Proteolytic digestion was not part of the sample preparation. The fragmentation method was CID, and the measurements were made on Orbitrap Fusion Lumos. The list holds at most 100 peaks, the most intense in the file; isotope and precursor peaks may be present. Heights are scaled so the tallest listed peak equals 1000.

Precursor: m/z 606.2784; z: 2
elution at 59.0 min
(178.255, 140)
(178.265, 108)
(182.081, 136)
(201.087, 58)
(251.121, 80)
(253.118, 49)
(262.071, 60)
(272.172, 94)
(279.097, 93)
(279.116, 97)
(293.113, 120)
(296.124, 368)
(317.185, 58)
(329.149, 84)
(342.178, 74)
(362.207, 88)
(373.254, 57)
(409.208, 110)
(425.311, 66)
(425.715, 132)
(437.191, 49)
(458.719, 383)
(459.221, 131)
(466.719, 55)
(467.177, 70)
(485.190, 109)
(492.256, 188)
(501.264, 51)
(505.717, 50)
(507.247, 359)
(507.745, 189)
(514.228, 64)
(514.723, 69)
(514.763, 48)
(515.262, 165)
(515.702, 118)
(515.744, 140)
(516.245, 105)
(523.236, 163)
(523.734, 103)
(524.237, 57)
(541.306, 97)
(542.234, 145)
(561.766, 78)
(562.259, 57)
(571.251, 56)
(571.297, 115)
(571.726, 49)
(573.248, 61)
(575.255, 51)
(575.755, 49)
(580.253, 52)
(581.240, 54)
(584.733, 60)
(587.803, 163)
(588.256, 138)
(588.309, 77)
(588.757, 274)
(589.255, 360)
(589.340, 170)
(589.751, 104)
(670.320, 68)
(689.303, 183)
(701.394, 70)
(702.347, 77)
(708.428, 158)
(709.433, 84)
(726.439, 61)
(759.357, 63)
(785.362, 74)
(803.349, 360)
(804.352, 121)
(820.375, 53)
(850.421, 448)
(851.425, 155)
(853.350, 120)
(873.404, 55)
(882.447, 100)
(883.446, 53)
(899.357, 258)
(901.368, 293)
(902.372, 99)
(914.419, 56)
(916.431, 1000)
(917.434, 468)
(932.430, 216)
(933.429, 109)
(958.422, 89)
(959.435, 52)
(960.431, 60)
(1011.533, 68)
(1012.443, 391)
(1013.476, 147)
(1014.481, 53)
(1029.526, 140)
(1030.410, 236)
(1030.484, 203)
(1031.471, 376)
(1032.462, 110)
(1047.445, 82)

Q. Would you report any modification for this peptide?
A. Nope.

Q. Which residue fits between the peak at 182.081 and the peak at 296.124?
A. The gap comes to 114.043. The residue that fits is asparagine (N), residue mass 114.043.

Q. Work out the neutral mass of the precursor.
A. 1210.542 Da, i.e. (m/z − 1.00728) × 2.

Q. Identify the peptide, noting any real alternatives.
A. HFEQFNINY (confidence 0.99)

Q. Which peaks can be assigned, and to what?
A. y1 at 182.08 | y2 at 296.12 | y3 at 409.21 | y5 at 670.32 | b4 at 542.23 | b5 at 689.30 | b6 at 803.35 | b7 at 916.43 | b7^2+ at 458.72 | b8^2+ at 515.74 | y2-NH3 at 279.10 | internal NIN at 342.18 | b7^2+ isotope at 459.22 | b8^2+ isotope at 516.25 | b6 isotope at 804.35 | b7 isotope at 917.43